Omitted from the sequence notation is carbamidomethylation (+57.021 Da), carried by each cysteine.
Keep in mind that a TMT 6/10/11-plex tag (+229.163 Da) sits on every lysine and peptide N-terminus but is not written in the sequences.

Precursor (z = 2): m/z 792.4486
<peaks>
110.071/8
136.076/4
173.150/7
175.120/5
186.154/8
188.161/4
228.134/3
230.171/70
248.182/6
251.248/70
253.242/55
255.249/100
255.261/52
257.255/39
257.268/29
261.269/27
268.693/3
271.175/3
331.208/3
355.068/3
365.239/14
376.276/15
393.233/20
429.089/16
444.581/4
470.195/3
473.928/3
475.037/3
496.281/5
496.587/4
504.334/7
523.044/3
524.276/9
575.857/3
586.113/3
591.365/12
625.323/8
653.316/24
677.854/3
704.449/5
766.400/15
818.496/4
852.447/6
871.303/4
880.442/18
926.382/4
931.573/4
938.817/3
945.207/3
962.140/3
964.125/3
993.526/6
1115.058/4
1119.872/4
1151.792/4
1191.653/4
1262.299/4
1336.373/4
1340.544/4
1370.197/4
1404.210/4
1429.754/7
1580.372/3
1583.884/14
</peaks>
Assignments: 136.076 [immonium Y] | 230.171 [cleaved tag] | 365.239 [a1] | 376.276 [y1] | 393.233 [b1] | 496.281 [a2] | 504.334 [y2] | 524.276 [b2] | 591.365 [y3] | 625.323 [a3] | 653.316 [b3] | 704.449 [y4] | 766.400 [b4] | 818.496 [y5] | 852.447 [a5] | 880.442 [b5] | 931.573 [y6] | 993.526 [b6] | 1191.653 [y8] | 1583.884 [p]
Peptide: YMELNLSQK
Assignment confidence: 0.99
Chemical formula: C65[13C]8H120N14[15N]2O20S | Calculated mass: 1582.8795 Da | Precursor mass error: +2.0 ppm | Measured neutral mass: 1582.883 Da | Order taken from the database: none

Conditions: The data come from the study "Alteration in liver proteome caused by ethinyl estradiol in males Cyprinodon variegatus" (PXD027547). The sample under study is from Cyprinodon variegatus. Sample conditions: run type: fraction series; material: liver; sex: male; TMT mix: 5 ethinyl estradiol 100 ng/L pools and 5 solvent control (DMSO) pools; time: 7 days exposure. The digestion used trypsin. The peptides were measured on LTQ Orbitrap Elite.